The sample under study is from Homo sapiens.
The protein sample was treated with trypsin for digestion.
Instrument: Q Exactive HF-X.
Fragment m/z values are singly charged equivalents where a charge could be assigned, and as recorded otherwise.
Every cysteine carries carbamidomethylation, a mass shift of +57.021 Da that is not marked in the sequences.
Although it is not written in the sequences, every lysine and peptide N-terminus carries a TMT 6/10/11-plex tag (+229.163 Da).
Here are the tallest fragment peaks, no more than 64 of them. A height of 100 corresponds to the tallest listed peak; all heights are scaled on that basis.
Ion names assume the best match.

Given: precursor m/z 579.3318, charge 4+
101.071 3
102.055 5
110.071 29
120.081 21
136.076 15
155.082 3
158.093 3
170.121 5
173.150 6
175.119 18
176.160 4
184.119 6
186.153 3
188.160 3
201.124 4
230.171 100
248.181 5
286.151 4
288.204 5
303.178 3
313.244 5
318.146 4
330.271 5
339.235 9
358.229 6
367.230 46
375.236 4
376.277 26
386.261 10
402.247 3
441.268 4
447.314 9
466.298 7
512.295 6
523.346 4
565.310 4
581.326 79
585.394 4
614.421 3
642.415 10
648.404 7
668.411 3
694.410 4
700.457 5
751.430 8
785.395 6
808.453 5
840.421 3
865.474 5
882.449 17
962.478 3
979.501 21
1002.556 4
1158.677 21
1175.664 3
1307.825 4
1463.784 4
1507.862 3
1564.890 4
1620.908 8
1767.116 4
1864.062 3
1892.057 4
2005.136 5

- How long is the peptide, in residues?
  The peptide is 17 residues long.

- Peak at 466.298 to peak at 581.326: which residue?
  For a gap of 115.028, the match is aspartate (D), with residue mass 115.027.

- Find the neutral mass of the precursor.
  2313.298 Da, from (m/z − 1.00728) × 4.

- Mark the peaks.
  whole tag 230.171; b3 581.326; b1 367.230; imm(H) 110.071; y8 979.501; y1 175.119; y7 882.449; imm(Y) 136.076; a1 339.235; b5 751.430; y13 1620.908; b2 466.298; y6 785.395; b1++ 184.119; b7 865.474; b6 808.453; b4 694.410; int. GGLK 585.394; int. PGY 318.146; y2-NH3 286.151; y4 565.310; y1-NH3 158.093; int. PG 155.082; b9++ 668.411; y8-NH3 962.478; imm(Q) 101.071; y2 303.178; y3 402.247

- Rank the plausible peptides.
  HVDLGGGLKPPGYYVQR (prob. 0.99)

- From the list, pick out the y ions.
  y1, y2, y3, y4, y6, y7, y8 and y13.